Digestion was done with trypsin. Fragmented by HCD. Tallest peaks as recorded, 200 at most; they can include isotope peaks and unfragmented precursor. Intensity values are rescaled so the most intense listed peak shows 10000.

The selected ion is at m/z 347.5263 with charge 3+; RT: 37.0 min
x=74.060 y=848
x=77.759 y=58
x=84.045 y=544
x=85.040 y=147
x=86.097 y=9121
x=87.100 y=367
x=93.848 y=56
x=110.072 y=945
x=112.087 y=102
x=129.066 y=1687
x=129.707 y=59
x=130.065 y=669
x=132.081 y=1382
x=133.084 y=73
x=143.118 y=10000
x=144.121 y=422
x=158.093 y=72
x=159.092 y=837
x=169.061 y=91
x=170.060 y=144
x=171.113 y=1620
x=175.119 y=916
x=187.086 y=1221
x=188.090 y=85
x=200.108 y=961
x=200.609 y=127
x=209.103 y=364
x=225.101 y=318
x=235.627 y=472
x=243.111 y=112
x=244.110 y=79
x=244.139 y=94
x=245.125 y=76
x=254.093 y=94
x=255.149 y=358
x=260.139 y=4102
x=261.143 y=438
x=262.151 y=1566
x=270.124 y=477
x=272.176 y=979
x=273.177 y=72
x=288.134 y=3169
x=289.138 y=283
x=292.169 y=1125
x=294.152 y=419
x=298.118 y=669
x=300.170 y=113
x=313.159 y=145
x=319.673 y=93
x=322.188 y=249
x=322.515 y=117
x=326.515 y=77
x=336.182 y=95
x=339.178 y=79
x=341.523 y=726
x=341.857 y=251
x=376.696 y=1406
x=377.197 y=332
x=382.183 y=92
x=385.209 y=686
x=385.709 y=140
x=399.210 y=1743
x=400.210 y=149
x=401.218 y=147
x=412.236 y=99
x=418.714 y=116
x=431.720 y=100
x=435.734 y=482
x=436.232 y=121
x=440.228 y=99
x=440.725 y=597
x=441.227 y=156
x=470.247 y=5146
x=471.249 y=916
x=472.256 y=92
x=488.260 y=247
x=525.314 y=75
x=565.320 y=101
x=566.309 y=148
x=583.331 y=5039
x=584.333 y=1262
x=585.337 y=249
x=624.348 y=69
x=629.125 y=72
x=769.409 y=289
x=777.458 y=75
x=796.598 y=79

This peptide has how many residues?
9 residues.

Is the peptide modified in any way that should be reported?
No, there is none to report.

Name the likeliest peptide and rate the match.
1. GLTWIAHSR | confident

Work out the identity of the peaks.
a2 at 143.12 | immonium L/I at 86.10 | y4 at 470.25 | y5 at 583.33 | int. TW-CO at 260.14 | int. TW at 288.13 | y3 at 399.21 | b2 at 171.11 | y2 at 262.15 | y6-NH3++ at 376.70 | y5 isotope at 584.33 | y5++ at 292.17 | int. WI-CO at 272.18 | y3++ at 200.11 | immonium H at 110.07 | y1 at 175.12 | y4 isotope at 471.25 | immonium T at 74.06 | immonium W at 159.09 | parent-H2O+++ at 341.52 | y6++ at 385.21 | y7++ at 435.73 | int. TW-H2O at 270.12 | y4++ at 235.63 | int. TW-CO isotope at 261.14 | a2 isotope at 144.12 | immonium L/I isotope at 87.10 | int. AH at 209.10 | y6-NH3++ isotope at 377.20 | y6 at 769.41 | int. TW isotope at 289.14 | parent-H2O+++ isotope at 341.86 | y5 2nd isotope at 585.34 | int. IAH at 322.19 | y3 isotope at 400.21 | y5-NH3 at 566.31 | int. LTW at 401.22 | y6++ isotope at 385.71 | y3++ isotope at 200.61 | y7++ isotope at 436.23 | int. WI at 300.17 | immonium R-NH3 at 112.09 | y5-H2O at 565.32 | b4-H2O at 440.23 | y2-H2O at 244.14 | y3-NH3 at 382.18 | int. TWIA at 472.26 | y2-NH3 at 245.13 | y1-NH3 at 158.09 | int. WI-CO isotope at 273.18 | b6-H2O at 624.35

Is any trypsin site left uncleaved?
Missed sites: 0.

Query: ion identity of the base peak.
Identity of m/z 143.118: a2 - the first 2 residues (GL), charge 1+, minus CO.